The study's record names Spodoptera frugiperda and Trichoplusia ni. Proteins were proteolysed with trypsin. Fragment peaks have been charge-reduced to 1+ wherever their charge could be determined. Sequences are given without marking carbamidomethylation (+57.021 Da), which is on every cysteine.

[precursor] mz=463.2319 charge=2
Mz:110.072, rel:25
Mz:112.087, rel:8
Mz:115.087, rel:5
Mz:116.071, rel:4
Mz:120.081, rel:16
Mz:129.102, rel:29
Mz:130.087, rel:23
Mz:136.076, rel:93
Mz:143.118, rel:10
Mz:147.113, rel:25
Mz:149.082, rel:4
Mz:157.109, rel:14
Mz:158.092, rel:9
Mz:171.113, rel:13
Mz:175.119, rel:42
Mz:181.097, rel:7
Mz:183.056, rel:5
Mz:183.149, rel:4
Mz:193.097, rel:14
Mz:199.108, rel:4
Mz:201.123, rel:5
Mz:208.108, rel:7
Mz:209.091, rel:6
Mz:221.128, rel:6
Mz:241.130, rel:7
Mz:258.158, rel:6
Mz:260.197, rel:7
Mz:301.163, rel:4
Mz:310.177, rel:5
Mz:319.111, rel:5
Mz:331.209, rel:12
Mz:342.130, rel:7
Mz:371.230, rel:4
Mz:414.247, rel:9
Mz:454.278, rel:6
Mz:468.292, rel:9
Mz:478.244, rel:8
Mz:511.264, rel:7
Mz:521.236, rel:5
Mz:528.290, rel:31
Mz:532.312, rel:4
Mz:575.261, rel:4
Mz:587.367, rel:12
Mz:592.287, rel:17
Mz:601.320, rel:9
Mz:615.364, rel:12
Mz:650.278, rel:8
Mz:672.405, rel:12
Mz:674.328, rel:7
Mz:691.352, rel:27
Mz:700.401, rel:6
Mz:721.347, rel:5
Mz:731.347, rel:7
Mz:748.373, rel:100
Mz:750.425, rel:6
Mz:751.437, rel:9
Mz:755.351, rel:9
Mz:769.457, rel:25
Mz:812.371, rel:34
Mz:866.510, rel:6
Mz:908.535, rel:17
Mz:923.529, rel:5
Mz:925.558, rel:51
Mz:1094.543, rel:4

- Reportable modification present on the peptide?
  Yes. Modification(s): oxidation on M5.

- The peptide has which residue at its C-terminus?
  Arginine, symbol R.

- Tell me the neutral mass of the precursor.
  Using (m/z − 1.00728) × 2, the mass is 924.449 Da.

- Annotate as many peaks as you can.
  112.09: immonium R-NH3
136.08: immonium Y
143.12: a2
157.11: y1-H2O
158.09: y1-NH3
171.11: b2
175.12: y1
331.21: y3
414.25: y4-CH4SO
478.24: y4
528.29: y5-CH4SO
575.26: y5-NH3
592.29: y5
691.35: y6-CH4SO
748.37: y7-CH4SO
755.35: y6
812.37: y7

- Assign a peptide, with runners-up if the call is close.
  1. IGYNM[Oxidation]GVR - near certain, 99%

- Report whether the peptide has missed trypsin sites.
  No, none.

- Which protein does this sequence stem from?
  Trafficking protein particle complex subunit (LOC118275174, A0A2H1VAQ3, Spodoptera frugiperda), residues 46 to 53; it is shared, with other genes numbering 1.

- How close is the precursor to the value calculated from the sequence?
  Expected m/z 463.2316; deviation +0.6 ppm.

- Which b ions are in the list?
  b2.